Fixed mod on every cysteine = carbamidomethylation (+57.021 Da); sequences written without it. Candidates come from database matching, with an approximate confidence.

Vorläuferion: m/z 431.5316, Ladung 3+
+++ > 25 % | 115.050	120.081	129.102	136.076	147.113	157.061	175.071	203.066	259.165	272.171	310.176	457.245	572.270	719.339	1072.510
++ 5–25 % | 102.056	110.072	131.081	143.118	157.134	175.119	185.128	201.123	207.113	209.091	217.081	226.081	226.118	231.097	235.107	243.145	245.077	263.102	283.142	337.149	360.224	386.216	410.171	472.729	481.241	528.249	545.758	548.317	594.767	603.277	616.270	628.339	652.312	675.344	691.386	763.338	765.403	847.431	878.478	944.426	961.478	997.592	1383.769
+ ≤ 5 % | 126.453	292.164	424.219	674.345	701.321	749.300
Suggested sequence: SDENKFDFYK (very strong)
Modifications: none
Elemental formula: C59H81N13O20
Theoretical neutral mass: 1291.5721 Da
Precursor mass error: +0.7 ppm
Share of listed intensity explained: 62%
Cleavages seen: 9 of 9
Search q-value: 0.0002
Cleavage: one end was not made by the enzyme
Residues the ladder does not order: none
Matched peaks:
m/z 129.102: y1-H2O+
m/z 147.113: y1+
m/z 120.081: imm(F)
m/z 136.076: imm(Y)
m/z 1072.510: y8-H2O+
m/z 719.339: y5+
m/z 175.071: a2+
m/z 203.066: b2+
m/z 457.245: y3+
m/z 310.176: y2+
m/z 572.270: y4+
m/z 603.277: y9++
m/z 102.056: imm(E)
m/z 217.081: int. DE-CO
m/z 481.241: y7++
m/z 847.431: y6+
m/z 410.171: int. FDF
m/z 245.077: int. DE
m/z 594.767: y9-NH3++
m/z 263.102: int. FD
m/z 235.107: int. FD-CO
m/z 545.758: y8++
m/z 243.145: int. NK
m/z 961.478: y7+
m/z 472.729: y7-NH3++
m/z 701.321: y5-H2O+
m/z 424.219: y6++
m/z 292.164: y2-H2O+

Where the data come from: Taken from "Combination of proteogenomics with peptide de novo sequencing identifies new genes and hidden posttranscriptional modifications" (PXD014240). The specimen is from Sordaria macrospora. Recorded for this sample: strain: R19027 (wild type); genotype: wild type; genome: PRJNA391581; material: mycelium; time: 7 days; medium: BMM liquid medium; method: trypsin digestion, pH 8. The peptides result from digestion with trypsin.